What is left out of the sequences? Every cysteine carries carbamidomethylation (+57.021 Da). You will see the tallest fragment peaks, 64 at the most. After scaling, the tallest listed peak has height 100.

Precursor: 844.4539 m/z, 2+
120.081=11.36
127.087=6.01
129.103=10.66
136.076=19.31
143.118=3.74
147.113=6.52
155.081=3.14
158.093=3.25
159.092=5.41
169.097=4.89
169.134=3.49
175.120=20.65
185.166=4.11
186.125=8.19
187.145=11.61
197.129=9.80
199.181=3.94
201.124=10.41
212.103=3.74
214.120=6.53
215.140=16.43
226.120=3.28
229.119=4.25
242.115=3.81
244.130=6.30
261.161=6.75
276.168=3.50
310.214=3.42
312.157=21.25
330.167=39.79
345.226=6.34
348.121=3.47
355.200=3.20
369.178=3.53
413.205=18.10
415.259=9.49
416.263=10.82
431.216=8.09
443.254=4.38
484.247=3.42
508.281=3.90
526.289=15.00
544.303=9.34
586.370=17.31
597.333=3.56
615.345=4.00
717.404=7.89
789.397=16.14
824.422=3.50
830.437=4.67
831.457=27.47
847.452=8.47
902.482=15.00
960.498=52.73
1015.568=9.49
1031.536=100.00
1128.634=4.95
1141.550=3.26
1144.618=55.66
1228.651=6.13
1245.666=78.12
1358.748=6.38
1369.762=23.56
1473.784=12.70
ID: ITDITLAENMGIAGLR
Match confidence: very high, 99%
Mods: none | Elemental formula: C72H126N20O24S | Calculated monoisotopic mass: 1686.8975 Da | Precursor mass error: -2.5 ppm | Explained intensity: 68% | Cleavages seen: 12 of 15 | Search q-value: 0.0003 | From protein: Histidine biosynthesis bifunctional protein HisB (hisB, A0A156UTL3) | Position in protein: 132-147 | Precursor neutral mass: 1686.893 Da
Assigned peaks:
120.081=11.36 ?
127.087=6.01 ?
129.103=10.66 ?
136.076=19.31 ?
143.118=3.74 ?
147.113=6.52 ?
155.081=3.14 ?
158.093=3.25 y1-NH3
159.092=5.41 ?
169.097=4.89 ?
169.134=3.49 ?
175.120=20.65 y1
185.166=4.11 ?
186.125=8.19 ?
187.145=11.61 a2
197.129=9.80 b2-H2O
199.181=3.94 ?
201.124=10.41 int DI-CO
212.103=3.74 ?
214.120=6.53 ?
215.140=16.43 b2
226.120=3.28 ?
229.119=4.25 int DI
242.115=3.81 ?
244.130=6.30 ?
261.161=6.75 ?
276.168=3.50 ?
310.214=3.42 ?
312.157=21.25 b3-H2O
330.167=39.79 b3
345.226=6.34 y3
348.121=3.47 ?
355.200=3.20 ?
369.178=3.53 ?
413.205=18.10 ?
415.259=9.49 a4
416.263=10.82 y4
431.216=8.09 int TDIT
443.254=4.38 b4
484.247=3.42 ?
508.281=3.90 ?
526.289=15.00 b5-H2O
544.303=9.34 b5
586.370=17.31 y6
597.333=3.56 ?
615.345=4.00 ?
717.404=7.89 y7
789.397=16.14 ?
824.422=3.50 ?
830.437=4.67 ?
831.457=27.47 y8
847.452=8.47 ?
902.482=15.00 ?
960.498=52.73 y9
1015.568=9.49 ?
1031.536=100.00 y10
1128.634=4.95 ?
1141.550=3.26 ?
1144.618=55.66 y11
1228.651=6.13 y12-NH3
1245.666=78.12 y12
1358.748=6.38 y13
1369.762=23.56 ?
1473.784=12.70 y14

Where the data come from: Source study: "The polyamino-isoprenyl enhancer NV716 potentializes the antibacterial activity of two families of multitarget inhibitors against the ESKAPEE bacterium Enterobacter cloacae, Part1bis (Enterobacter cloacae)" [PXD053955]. The sample under study is from Enterobacter cloacae. Sample details: strain: ATCC 23355; material: cell lysate; extract: streptavidin enrichment of click-labelled proteins. Digestion of the proteins employed trypsin. MS instrument: Q Exactive Plus. Multiply charged fragments may be listed at their singly charged m/z, since the data were charge-deconvoluted.